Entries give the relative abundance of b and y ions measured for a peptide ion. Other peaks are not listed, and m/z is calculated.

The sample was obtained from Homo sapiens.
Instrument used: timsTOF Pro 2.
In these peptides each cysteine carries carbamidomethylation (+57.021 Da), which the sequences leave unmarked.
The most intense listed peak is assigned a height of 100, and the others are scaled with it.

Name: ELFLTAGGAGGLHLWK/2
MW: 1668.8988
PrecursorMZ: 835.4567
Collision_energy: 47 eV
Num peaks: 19
243.134 90 b2
333.192 57 y2
390.202 84 b3
446.276 74 y3
583.335 100 y4
604.334 44 b5
675.371 39 b6
696.419 50 y5
753.441 54 y6
789.414 43 b8
810.462 39 y7
860.451 57 b9
881.499 27 y8
938.521 49 y9
974.494 33 b11
995.542 51 y10
1066.579 18 y11
1167.627 21 y12
1280.711 60 y13

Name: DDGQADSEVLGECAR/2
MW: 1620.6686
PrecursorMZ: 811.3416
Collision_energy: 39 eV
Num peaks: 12
592.251 87 y5
602.205 57 b6
689.237 80 b7
705.335 67 y6
804.403 57 y7
818.280 100 b8
917.348 35 b9
933.446 66 y8
1020.478 61 y9
1030.432 39 b10
1135.505 75 y10
1206.542 26 y11

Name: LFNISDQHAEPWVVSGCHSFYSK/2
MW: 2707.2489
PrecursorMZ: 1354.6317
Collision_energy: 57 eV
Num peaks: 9
375.203 67 b3
488.287 85 b4
631.309 55 y5
768.367 93 y6
955.463 34 b8
985.420 23 y8
1072.452 100 y9
1155.543 88 b10
1270.589 53 y11

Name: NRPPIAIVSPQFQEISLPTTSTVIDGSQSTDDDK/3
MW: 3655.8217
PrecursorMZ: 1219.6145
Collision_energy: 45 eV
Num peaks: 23
377.167 7 y3
578.341 99 b5
593.241 77 y5
649.378 26 b6
680.273 53 y6
762.462 68 b7
789.425 63 b14^2
808.332 39 y7
845.967 67 b15^2
861.531 44 b8
883.900 68 y17^2
889.483 100 b16^2
946.025 60 b17^2
948.562 35 b9
1067.412 40 y10
1173.674 55 b11
1180.496 58 y11
1242.585 76 y23^2
1279.565 65 y12
1320.742 74 b12
1380.613 38 y13
1467.645 52 y14
1568.692 65 y15

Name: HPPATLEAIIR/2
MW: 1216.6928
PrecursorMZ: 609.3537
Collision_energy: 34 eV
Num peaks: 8
401.287 42 y3
472.324 22 y4
601.367 42 y5
714.451 50 y6
815.499 70 y7
886.536 46 y8
983.588 100 y9
1080.641 36 y10

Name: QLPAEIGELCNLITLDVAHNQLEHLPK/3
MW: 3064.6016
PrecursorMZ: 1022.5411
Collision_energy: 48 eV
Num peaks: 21
242.150 20 b2
244.166 49 y2
494.309 56 y4
539.282 67 b5
558.301 81 y9^2
643.354 100 y11^2
652.366 28 b6
838.430 31 b8
864.476 60 y15^2
921.018 51 y16^2
951.515 85 b9
978.039 50 y17^2
978.537 59 y8
1058.054 73 y18^2
1114.596 50 y19^2
1115.596 28 y9
1186.633 44 y10
1207.628 44 y21^2
1264.171 56 y22^2
1285.701 51 y11
1412.737 69 y25^2

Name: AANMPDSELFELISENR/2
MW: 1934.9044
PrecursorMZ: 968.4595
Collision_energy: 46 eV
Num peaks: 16
257.124 38 b3
388.165 59 b4
418.204 48 y3
505.237 89 y4
618.321 64 y5
687.277 57 b7
731.405 64 y6
816.319 38 b8
860.447 51 y7
1007.516 43 y8
1120.600 36 y9
1249.642 22 y10
1318.598 43 b12
1336.674 100 y11
1431.682 31 b13
1548.754 74 y13

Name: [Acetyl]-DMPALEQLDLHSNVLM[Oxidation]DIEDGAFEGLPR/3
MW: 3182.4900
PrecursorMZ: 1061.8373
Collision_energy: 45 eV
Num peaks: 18
481.241 34 y9^2
699.302 49 b6
718.388 9 y6
803.383 42 b14^2
846.447 41 y8
896.433 40 y16^2
961.474 19 y9
1008.478 25 y18^2
1065.020 54 y19^2
1122.534 88 y20^2
1168.555 74 b10
1169.532 100 b20^2
1179.076 58 y21^2
1233.562 25 b22^2
1307.096 92 b23^2
1307.626 36 y23^2
1364.168 64 y24^2
1399.687 20 y25^2

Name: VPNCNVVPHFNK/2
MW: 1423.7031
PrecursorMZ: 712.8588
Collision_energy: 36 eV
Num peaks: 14
261.156 17 y2
408.224 24 y3
471.202 28 b4
545.283 19 y4
585.245 44 b5
642.336 100 y5
684.313 37 b6
741.404 28 y6
783.382 17 b7
840.473 22 y7
954.516 8 y8
1017.493 31 b9
1114.546 29 y9
1228.589 27 y10

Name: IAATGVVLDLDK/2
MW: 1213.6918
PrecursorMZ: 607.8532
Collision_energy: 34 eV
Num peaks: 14
185.128 41 b2
256.166 47 b3
357.213 40 b4
375.224 71 y3
490.251 41 y4
513.303 100 b6
603.335 83 y5
702.403 80 y6
801.472 26 y7
840.483 51 b9
858.493 67 y8
959.541 31 y9
1030.578 63 y10
1101.615 45 y11

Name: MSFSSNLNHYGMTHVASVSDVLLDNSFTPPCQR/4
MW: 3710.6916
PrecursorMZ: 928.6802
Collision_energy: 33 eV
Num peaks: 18
329.160 28 y5^2
463.208 4 y3
560.261 58 y4
657.314 100 y5
667.812 41 y11^2
758.361 36 y6
773.888 64 y13^2
804.340 69 b14^2
853.874 33 b15^2
905.430 39 y7
924.451 4 y16^2
992.462 22 y8
1083.473 21 b20^2
1106.505 19 y9
1133.007 41 b21^2
1189.549 26 b22^2
1221.532 22 y10
1237.594 40 y22^2

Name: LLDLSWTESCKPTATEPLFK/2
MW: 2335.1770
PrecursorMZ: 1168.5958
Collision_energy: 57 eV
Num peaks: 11
342.202 62 b3
455.286 56 b4
504.318 26 y4
542.318 72 b5
633.361 36 y5
734.408 46 y6
805.445 100 y7
1003.546 91 y9
1045.520 56 b9
1291.672 40 y11
1378.703 46 y12

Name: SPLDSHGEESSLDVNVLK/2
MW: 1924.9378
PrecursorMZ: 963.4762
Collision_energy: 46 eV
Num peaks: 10
260.197 81 y2
359.265 100 y3
500.235 38 b5
572.377 57 y5
637.294 60 b6
694.315 73 b7
823.358 61 b8
1103.594 62 y10
1232.637 38 y11
1289.658 68 y12